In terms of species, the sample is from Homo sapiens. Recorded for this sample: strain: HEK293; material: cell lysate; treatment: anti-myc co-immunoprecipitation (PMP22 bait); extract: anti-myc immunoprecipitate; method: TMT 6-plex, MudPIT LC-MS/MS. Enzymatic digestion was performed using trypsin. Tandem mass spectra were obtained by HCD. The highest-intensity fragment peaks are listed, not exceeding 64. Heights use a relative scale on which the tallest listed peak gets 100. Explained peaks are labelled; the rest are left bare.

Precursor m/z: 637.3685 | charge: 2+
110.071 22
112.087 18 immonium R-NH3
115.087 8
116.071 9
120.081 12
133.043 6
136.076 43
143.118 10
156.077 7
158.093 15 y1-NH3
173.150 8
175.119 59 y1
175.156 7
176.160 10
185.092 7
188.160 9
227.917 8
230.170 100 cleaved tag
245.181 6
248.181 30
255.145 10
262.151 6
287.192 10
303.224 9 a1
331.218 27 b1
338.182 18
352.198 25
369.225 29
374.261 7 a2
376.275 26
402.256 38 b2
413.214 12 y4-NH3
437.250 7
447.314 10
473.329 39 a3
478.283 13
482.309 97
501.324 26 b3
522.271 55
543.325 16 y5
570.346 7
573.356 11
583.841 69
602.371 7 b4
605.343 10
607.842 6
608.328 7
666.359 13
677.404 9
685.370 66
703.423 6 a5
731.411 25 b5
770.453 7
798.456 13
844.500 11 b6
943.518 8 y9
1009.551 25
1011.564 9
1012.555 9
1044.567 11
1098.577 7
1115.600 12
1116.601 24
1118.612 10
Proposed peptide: [+229.1629]-TAVTELPSAR [99%]
Mods: a TMT 6/10/11-plex tag on the N-terminus | Chemical formula: C52[13C]4H97N14[15N]O18 | Calculated monoisotopic mass: 1272.7241 Da | Mass error: -1.3 ppm | Explained intensity: 34% | Bond coverage: 7 of 9 | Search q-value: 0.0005 | Precursor neutral mass: 1272.722 Da